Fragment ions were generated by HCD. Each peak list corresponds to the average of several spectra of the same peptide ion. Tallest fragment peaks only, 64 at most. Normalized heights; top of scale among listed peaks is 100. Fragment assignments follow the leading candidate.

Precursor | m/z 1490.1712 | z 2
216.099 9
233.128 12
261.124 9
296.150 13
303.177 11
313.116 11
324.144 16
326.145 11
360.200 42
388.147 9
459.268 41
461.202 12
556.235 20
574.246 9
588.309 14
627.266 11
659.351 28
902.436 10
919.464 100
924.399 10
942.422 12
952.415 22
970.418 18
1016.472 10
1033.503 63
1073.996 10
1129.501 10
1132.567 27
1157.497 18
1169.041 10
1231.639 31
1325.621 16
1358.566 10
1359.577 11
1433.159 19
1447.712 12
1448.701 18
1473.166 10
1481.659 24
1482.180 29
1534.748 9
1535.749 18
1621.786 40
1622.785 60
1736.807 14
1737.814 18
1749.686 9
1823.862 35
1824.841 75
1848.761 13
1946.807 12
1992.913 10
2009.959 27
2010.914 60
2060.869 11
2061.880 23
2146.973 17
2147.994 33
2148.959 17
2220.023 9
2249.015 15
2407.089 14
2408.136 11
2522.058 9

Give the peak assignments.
[(216.099, "int SQ"), (233.128, "int PY-28"), (261.124, "int PY"), (296.150, "int HW-28"), (303.177, "y(3)"), (313.116, "b(3)-18"), (324.144, "int HW"), (326.145, "int STH"), (360.200, "y(4)"), (388.147, "b(4)"), (459.268, "y(5)"), (461.202, "int PYAE"), (556.235, "b(6)-18"), (574.246, "b(6)"), (588.309, "y(6)"), (627.266, "b(7)-18"), (659.351, "y(7)"), (902.436, "y(9)-17"), (919.464, "y(9)"), (924.399, "b(18)^2+"), (942.422, "a(10)"), (952.415, "b(10)-18"), (970.418, "b(10)"), (1016.472, "y(10)-17"), (1033.503, "y(10)"), (1073.996, "y(20)^2+"), (1132.567, "y(11)"), (1231.639, "y(12)"), (1358.566, "b(13)"), (1359.577, "b(13) isotope"), (1447.712, "y(14)"), (1448.701, "y(14) isotope"), (1481.659, "p-17^2+"), (1482.180, "p-17^2+ isotope"), (1534.748, "y(15)"), (1621.786, "y(16)"), (1622.785, "y(16) isotope"), (1736.807, "y(17)"), (1737.814, "y(17) isotope"), (1823.862, "y(18)"), (1824.841, "y(18) isotope"), (1946.807, "b(19)"), (1992.913, "y(19)-17"), (2060.869, "b(20)"), (2061.880, "b(20) isotope"), (2146.973, "y(20)"), (2147.994, "y(20) isotope")]

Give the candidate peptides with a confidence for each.
DSQGSVASTHWSDSSSEVVNPYAEVGGAR (prob. 0.99)

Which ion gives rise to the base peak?
Ion y(9) is the peak at m/z 919.464: the last 9 residues (PYAEVGGAR), charge 1+.